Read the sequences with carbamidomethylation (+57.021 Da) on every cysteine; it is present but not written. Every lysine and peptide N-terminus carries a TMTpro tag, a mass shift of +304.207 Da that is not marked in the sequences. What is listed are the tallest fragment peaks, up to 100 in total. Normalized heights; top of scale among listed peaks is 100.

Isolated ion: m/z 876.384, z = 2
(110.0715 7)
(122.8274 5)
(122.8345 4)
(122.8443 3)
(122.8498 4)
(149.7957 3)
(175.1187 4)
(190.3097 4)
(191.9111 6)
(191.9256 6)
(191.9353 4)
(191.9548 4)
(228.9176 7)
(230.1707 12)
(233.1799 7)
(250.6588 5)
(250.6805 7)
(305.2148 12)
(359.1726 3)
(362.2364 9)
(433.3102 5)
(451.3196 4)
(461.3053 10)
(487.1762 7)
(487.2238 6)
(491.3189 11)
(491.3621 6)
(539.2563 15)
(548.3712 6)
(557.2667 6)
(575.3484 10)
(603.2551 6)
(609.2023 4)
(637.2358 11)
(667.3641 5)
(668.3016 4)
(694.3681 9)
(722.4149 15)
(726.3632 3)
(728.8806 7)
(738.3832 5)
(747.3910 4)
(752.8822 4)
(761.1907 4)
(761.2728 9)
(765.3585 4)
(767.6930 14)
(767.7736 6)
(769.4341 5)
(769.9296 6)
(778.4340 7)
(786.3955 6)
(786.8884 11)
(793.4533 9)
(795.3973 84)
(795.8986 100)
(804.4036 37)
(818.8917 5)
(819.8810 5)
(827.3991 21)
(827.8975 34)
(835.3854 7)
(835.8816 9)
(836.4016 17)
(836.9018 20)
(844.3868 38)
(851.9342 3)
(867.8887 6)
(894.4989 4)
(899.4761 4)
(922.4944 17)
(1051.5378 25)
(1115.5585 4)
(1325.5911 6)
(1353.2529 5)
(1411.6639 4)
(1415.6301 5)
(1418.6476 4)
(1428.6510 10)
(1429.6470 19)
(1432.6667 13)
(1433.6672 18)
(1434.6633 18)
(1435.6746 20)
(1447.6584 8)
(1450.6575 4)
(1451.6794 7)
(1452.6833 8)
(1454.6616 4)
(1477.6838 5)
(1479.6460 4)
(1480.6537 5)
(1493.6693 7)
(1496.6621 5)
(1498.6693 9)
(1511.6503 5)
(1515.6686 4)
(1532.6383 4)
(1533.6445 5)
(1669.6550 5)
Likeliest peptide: GVNFAEEPM[Oxidation]RS[Phospho]D
Confidence: fairly confident, 90%
Competing matches: none found
PTMs: oxidation on M9 and phosphorylation on S11
Formula: C64[13C]7H112N17[15N]2O28PS
Matched intensity: 23%
Bond coverage: 8 of 11
From protein: cAMP-dependent protein kinase type II-beta regulatory subunit (Prkar2b, P31324)
Protein's organism: Mus musculus
Peptide ends: one end was not made by the enzyme
Stretches of unproven order: P8-R10, S11-D12
Annotation:
* 362.24 = b1
* 461.31 = b2
* 575.35 = b3
* 722.41 = b4
* 793.45 = b5
* 922.49 = b6
* 1051.54 = b7
* 726.36 = b10 2+
* 603.26 = y5-H3PO4
* 637.24 = y10-H2O 2+
* 433.31 = a2
* 894.50 = a6
* 827.40 = precursor-H3PO4 2+
* 844.39 = precursor-CH4SO 2+
* 305.21 = cleaved tag
* 827.90 = precursor-H3PO4 2+ 13C

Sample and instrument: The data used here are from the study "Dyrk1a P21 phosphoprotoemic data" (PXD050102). Sample source (organism): Mus musculus. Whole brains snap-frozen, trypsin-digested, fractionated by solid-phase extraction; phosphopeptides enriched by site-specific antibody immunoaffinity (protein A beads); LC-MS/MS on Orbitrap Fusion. Sample conditions: material: whole brain; time: postnatal day 21; extract: phosphopeptide immunoaffinity enrichment. The protein sample was treated with trypsin for digestion. The measurements used Orbitrap Fusion as the mass spectrometer and HCD for fragmentation.